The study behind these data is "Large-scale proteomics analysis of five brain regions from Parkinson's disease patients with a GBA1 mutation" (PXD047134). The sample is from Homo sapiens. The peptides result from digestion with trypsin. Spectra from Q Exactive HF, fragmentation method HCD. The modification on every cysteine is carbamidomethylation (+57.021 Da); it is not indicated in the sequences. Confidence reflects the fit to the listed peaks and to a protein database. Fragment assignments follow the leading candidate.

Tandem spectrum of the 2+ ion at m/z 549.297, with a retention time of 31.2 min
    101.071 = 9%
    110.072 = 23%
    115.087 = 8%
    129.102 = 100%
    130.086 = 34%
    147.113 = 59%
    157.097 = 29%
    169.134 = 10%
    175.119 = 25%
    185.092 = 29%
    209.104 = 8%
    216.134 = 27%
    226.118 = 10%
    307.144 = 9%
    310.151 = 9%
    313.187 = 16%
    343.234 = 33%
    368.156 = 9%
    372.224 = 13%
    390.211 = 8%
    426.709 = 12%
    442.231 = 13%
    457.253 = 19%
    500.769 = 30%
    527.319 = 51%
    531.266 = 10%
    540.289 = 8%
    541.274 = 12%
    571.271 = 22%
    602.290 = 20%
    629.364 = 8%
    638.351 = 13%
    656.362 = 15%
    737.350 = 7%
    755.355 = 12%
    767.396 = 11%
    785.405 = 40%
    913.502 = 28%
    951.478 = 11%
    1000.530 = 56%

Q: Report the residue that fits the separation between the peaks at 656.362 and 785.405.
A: The interval measures 129.043 and matches glutamate (E), residue mass 129.043.

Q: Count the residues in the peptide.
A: Length: 10 residues.

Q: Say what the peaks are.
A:
- 147.11: y(1)
- 343.23: y(3)
- 527.32: y(5)
- 656.36: y(6)
- 785.41: y(7)
- 913.50: y(8)
- 457.25: y(8)++
- 1000.53: y(9)
- 500.77: y(9)++
- 185.09: b(2)
- 313.19: b(3)
- 442.23: b(4)
- 571.27: b(5)
- 755.36: b(7)
- 426.71: b(8)++
- 951.48: b(9)
- 129.10: y(1)-H2O
- 130.09: y(1)-NH3
- 638.35: y(6)-H2O
- 767.40: y(7)-H2O
- 737.35: b(7)-H2O
- 157.10: a(2)
- 540.29: p-H2O++
- 216.13: int(SK)

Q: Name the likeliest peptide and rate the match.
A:
- PSKEEPSPVK (confidence 0.99)

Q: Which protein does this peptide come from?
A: Microtubule-associated protein 1B (MAP1B, P46821), residues 608 to 617.

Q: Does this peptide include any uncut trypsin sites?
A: 1 found, after K3.

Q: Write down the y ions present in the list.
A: y1, y3, y5, y6, y7, y8 and y9.